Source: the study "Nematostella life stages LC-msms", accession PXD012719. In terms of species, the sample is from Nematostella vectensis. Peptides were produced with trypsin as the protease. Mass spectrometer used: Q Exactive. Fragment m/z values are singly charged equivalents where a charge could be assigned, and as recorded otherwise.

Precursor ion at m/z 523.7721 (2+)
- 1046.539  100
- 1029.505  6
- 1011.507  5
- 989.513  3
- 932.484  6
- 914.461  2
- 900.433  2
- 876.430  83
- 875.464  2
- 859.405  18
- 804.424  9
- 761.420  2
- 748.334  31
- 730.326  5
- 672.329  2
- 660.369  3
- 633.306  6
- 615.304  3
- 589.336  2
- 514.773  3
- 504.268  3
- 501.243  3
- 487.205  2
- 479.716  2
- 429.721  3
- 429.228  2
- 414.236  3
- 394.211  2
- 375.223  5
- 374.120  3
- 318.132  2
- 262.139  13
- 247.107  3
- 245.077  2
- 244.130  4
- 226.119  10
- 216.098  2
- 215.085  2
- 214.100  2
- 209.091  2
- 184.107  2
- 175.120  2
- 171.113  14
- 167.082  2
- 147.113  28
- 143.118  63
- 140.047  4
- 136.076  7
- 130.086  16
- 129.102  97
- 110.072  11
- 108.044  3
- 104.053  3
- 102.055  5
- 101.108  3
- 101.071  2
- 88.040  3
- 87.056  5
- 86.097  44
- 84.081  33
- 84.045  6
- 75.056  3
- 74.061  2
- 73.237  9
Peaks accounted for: 147.113 y1 | 262.139 y2 | 375.223 y3 | 504.268 y4 | 633.306 y5 | 748.334 y6 | 876.430 y7 | 989.513 y8 | 171.113 b2 | 414.236 b4 | 900.433 b8 | 129.102 y1-H2O | 130.086 y1-NH3 | 244.130 y2-H2O | 615.304 y5-H2O | 730.326 y6-H2O | 859.405 y7-NH3 | 143.118 a2 | 514.773 precursor-H2O^2 | 1046.539 precursor | 245.077 int. DE | 374.120 int. DEE | 487.205 int. DEEL | 84.045 immonium E-H2O | 84.081 immonium K-NH3 | 86.097 immonium L/I | 88.040 immonium D | 101.108 immonium K | 102.055 immonium E
Candidates, best first:
1. GIKDEELDK (0.99)
Mods: none | Formula: C44H75N11O18 | Calculated monoisotopic mass: 1045.5292 Da | Precursor mass error: +0.5 ppm | Source protein: Uncharacterized protein (NEMVEDRAFT_v1g248130, A7SYQ0) | Residues: 168-176 | Measured neutral mass: 1045.530 Da | Residues the ladder does not order: none